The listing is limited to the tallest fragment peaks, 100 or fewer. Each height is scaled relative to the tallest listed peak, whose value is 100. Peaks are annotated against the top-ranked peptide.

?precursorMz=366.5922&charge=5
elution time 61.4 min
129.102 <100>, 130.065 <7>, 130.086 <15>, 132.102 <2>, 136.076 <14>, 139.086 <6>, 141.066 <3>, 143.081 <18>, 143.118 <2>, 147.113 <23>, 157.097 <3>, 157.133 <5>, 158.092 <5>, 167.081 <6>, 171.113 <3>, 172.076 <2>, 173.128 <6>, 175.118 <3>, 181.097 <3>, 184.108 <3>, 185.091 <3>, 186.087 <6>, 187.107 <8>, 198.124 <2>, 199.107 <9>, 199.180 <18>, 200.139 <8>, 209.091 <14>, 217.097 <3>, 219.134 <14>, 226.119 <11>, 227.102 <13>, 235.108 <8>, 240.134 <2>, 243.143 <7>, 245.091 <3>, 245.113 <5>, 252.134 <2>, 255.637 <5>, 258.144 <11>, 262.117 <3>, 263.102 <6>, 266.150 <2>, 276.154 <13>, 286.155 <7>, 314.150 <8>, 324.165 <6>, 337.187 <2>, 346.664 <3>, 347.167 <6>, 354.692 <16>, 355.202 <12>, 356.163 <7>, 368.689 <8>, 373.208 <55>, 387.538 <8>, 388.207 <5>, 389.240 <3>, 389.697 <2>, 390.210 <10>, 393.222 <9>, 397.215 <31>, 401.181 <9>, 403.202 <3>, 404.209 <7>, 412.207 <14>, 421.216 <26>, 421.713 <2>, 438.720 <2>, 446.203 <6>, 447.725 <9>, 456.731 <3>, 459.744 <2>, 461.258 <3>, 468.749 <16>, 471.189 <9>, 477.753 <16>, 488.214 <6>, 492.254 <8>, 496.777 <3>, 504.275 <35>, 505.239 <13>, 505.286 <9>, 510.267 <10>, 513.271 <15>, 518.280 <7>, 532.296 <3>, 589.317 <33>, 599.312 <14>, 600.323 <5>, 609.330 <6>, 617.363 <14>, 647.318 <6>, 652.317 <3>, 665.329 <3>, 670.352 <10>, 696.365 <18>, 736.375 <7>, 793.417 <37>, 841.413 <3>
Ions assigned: 129.102 = y1-H2O | 130.086 = y1-NH3 | 147.113 = y1 | 187.107 = y3++ | 226.119 = b2-NH3 | 243.143 = b2 | 255.637 = y4++ | 258.144 = y2-H2O | 276.154 = y2 | 324.165 = int. SVH | 355.202 = y10+++ | 373.208 = y3 | 388.207 = y7-H2O++ | 390.210 = b3 | 393.222 = y11+++ | 397.215 = y7++ | 421.216 = int. PSVH | 446.203 = b8-NH3++ | 461.258 = y8++ | 488.214 = b4-NH3 | 492.254 = y4-H2O | 496.777 = y9++ | 505.239 = b4 | 510.267 = y4 | 532.296 = y10++ | 589.317 = y11++ | 609.330 = y5 | 652.317 = b5 | 696.365 = y6 | 793.417 = y7
Proposed peptide: NKFDFNAAKPSVHPEK (very high)
Modifications: none
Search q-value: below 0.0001
Protein: Peptide transporter PTR2 (PTR2, P32901)
Protein positions: 318-333
Precursor neutral mass: 1827.925 Da

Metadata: Organism: Saccharomyces cerevisiae. Sample details: material: whole cell lysate, affinity pulldown eluate; medium: YPD; time: mid-exponential phase. The protein sample was treated with trypsin for digestion. These spectra were measured on Q Exactive.